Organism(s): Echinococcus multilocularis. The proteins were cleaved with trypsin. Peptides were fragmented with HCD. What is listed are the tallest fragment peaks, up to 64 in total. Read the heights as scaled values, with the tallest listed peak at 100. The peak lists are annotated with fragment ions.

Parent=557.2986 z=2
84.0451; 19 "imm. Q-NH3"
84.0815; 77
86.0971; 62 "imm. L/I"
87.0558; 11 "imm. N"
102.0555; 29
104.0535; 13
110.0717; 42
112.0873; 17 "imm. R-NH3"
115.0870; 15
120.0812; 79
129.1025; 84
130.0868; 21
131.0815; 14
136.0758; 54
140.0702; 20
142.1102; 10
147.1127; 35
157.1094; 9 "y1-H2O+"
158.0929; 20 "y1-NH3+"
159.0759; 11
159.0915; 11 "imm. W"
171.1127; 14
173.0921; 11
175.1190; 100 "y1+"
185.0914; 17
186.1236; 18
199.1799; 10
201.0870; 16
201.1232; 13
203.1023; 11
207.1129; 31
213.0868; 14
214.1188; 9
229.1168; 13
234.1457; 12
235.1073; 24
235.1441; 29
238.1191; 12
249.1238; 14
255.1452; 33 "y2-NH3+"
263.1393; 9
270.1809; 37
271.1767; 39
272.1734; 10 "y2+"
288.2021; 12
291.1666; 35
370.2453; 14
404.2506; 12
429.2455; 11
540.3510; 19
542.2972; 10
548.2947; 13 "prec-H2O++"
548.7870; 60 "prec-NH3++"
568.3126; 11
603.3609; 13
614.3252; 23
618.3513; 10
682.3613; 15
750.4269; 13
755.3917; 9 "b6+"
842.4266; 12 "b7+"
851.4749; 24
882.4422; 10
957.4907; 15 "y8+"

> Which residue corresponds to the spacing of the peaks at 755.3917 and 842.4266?
Gap: 87.0349 | Match: serine (S) | Residue mass: 87.0320

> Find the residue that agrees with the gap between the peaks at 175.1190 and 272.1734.
A gap of 97.0544 fits proline (P), residue mass 97.0528.

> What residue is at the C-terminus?
Arginine, i.e. R.

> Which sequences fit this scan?
RGNQWLSPR
Probability: 99%
Other contenders: n/a

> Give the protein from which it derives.
Biotin protein ligase (EmuJ_000518400, A0A077RG44), residues 302 to 310; number of other genes with the same peptide: 1.

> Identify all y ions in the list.
y1, y2 and y8.